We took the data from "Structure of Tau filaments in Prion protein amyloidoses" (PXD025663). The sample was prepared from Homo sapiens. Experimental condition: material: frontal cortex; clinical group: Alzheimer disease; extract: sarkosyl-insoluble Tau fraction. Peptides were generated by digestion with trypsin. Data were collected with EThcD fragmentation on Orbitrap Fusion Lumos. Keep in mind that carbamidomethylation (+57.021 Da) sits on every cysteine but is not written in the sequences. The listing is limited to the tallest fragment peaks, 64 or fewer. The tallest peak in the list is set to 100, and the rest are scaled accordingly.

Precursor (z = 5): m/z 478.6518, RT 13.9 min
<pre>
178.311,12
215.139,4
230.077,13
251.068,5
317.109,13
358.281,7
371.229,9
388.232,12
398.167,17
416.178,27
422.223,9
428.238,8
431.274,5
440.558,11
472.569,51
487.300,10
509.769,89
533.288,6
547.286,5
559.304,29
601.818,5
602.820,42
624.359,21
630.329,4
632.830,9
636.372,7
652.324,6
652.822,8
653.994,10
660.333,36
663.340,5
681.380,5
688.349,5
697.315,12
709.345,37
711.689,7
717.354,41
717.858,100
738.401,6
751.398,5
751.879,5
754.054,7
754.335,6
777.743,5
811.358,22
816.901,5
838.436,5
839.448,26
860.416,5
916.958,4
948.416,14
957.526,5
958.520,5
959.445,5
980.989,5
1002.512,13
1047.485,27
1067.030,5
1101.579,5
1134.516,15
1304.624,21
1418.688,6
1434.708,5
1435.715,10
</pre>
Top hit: KLVDYDSARHHYESLQTAKK
Confidence in the match: 99%
Modified residues: none | Chemical formula: C105H165N31O33 | Calculated mass: 2388.2186 Da | Precursor mass error: +1.7 ppm | Intensity explained: 12% | Bonds covered: 9 of 19 | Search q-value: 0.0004 | From protein: Myc box-dependent-interacting protein 1 (BIN1, O00499) | Protein's organism: Homo sapiens | Residues the ladder does not order: K1-V3, D4-Y5, A8-R9, H11-Y12, E13-Q16, T17-K19
Peak labels: 358.281 (c3); 431.274 (z4); 533.288 (c9^2); 547.286 (z14^3); 601.818 (c10^2); 602.820 (y10^2); 636.372 (c5); 653.994 (c16^3); 663.340 (z11^2); 751.398 (c6); 751.879 (c12^2); 754.054 (c19^3); 838.436 (c7)